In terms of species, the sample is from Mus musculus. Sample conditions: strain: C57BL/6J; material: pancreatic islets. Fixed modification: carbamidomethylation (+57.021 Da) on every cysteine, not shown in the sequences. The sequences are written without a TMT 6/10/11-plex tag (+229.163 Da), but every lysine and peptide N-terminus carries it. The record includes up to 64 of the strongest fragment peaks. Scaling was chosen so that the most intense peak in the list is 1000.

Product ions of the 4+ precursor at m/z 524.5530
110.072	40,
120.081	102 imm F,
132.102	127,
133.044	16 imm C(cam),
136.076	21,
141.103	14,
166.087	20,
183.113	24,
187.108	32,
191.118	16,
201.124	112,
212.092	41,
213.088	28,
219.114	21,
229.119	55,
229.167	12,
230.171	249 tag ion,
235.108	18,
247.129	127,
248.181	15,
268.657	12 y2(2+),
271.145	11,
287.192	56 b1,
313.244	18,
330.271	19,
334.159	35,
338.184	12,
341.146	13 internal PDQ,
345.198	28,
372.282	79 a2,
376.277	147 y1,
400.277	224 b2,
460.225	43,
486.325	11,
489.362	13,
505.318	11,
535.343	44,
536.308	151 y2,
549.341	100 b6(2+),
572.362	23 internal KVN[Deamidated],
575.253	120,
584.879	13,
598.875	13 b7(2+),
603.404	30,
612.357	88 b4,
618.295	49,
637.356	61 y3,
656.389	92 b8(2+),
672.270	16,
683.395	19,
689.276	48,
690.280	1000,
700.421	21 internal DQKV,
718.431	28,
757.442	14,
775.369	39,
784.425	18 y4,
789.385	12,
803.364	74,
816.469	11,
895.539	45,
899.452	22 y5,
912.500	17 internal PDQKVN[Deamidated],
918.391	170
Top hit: GIPDQKVN[Deamidated]FTCK
Estimated confidence: 99%
PTMs: deamidation on N8
Formula: C85[13C]12H158N19[15N]3O26S
Monoisotopic mass: 2094.1752 Da
Matched intensity: 36%
Backbone bonds with an ion: 9 of 11
From protein: Tyrosine-protein phosphatase non-receptor type substrate 1 (Sirpa, P97797)
Residues: 161-172
Residues the ladder does not order: P3-D4, Q5-K6